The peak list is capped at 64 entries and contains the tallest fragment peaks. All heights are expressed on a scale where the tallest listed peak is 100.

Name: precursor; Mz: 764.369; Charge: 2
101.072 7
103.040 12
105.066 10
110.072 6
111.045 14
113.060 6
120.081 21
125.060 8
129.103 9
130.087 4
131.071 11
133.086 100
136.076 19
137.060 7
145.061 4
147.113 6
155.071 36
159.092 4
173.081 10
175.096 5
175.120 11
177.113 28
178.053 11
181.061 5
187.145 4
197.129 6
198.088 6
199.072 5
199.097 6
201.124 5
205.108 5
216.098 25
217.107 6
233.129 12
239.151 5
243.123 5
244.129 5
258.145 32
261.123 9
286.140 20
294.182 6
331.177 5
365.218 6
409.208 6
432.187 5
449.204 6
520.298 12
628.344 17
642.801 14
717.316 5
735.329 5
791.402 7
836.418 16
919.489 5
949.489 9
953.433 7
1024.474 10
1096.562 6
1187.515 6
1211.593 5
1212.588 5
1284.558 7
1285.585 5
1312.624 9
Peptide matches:
1) SQTDFLALQDDFK [confident]
Backbone bonds with an ion: 8 of 12 | Observed mass: 1526.723 Da | Specificity: one end was not made by the enzyme
Annotation:
101.072 7 [immonium Q]
103.040 12 [unassigned]
105.066 10 [unassigned]
110.072 6 [unassigned]
111.045 14 [unassigned]
113.060 6 [unassigned]
120.081 21 [immonium F]
125.060 8 [unassigned]
129.103 9 [y1-H2O]
130.087 4 [y1-NH3]
131.071 11 [unassigned]
133.086 100 [unassigned]
136.076 19 [unassigned]
137.060 7 [unassigned]
145.061 4 [unassigned]
147.113 6 [y1]
155.071 36 [unassigned]
159.092 4 [unassigned]
173.081 10 [unassigned]
175.096 5 [unassigned]
175.120 11 [unassigned]
177.113 28 [unassigned]
178.053 11 [unassigned]
181.061 5 [unassigned]
187.145 4 [unassigned]
197.129 6 [unassigned]
198.088 6 [b2-H2O]
199.072 5 [b2-NH3]
199.097 6 [unassigned]
201.124 5 [unassigned]
205.108 5 [unassigned]
216.098 25 [b2]
217.107 6 [unassigned]
233.129 12 [unassigned]
239.151 5 [unassigned]
243.123 5 [unassigned]
244.129 5 [unassigned]
258.145 32 [unassigned]
261.123 9 [unassigned]
286.140 20 [unassigned]
294.182 6 [y2]
331.177 5 [unassigned]
365.218 6 [unassigned]
409.208 6 [y3]
432.187 5 [unassigned]
449.204 6 [unassigned]
520.298 12 [unassigned]
628.344 17 [unassigned]
642.801 14 [unassigned]
717.316 5 [unassigned]
735.329 5 [unassigned]
791.402 7 [unassigned]
836.418 16 [y7]
919.489 5 [unassigned]
949.489 9 [y8]
953.433 7 [unassigned]
1024.474 10 [unassigned]
1096.562 6 [y9]
1187.515 6 [unassigned]
1211.593 5 [y10]
1212.588 5 [y10 isotope]
1284.558 7 [unassigned]
1285.585 5 [unassigned]
1312.624 9 [y11]

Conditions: Cleaved with trypsin. Fragmentation: HCD; instrument: Q Exactive.